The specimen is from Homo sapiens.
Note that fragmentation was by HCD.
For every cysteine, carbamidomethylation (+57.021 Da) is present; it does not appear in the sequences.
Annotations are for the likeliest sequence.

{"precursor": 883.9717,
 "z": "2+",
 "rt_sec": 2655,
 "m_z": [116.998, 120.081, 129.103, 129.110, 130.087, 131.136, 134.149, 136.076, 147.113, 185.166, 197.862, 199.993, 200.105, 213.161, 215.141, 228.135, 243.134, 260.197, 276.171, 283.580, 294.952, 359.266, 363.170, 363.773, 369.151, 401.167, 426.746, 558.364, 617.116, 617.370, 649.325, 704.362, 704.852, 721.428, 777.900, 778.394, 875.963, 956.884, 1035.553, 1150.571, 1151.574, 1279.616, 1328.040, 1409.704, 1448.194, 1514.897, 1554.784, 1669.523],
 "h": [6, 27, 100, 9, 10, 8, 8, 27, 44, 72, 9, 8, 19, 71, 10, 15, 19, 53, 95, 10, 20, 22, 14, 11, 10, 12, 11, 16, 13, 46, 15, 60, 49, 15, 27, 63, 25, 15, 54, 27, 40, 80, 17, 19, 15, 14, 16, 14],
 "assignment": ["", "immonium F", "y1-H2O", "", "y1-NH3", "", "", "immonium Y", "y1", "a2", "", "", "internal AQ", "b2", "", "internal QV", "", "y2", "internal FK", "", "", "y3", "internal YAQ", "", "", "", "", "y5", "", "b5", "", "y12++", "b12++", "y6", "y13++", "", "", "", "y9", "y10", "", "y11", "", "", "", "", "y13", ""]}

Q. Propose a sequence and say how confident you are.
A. LVFKEDGQEYAQVIK
Confidence: very strong, 99%